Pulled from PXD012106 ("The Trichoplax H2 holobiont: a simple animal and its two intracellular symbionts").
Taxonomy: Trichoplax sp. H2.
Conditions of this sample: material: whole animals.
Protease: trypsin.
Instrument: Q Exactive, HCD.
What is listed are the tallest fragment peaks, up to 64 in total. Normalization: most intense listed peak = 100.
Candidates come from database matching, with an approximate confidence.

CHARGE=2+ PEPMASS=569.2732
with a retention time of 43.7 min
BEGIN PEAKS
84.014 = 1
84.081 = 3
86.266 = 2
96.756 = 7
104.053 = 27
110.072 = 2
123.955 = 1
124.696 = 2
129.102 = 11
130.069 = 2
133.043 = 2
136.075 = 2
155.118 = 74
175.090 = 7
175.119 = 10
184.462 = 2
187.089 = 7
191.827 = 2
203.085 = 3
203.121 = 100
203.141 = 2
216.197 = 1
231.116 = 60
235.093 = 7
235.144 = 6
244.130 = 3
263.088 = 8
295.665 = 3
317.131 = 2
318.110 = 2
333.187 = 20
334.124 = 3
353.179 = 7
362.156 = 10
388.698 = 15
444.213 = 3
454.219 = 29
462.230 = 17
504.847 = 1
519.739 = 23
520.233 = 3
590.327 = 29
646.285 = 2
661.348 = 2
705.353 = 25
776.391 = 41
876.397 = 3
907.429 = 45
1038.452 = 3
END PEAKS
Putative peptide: VMMADKETGR [high, 99%]
Elemental formula: C45H80N14O16S2
Mass error: +0.0 ppm
Explained intensity: 77%
Bonds covered: 8 of 9
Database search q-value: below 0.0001
Ions assigned: 84.081 imm K-17, 104.053 imm M, 175.090 internal-MA-28, 175.119 y1, 203.085 internal-MA, 203.121 a2, 231.116 b2, 235.093 internal-MM-28, 244.130 internal-DK, 263.088 internal-MM, 295.665 y5(2+), 318.110 internal-MAD, 333.187 y3, 334.124 internal-MMA, 353.179 y6(2+), 362.156 b3, 388.698 y7(2+), 454.219 y8(2+), 462.230 y4, 519.739 y9(2+), 590.327 y5, 705.353 y6, 776.391 y7, 907.429 y8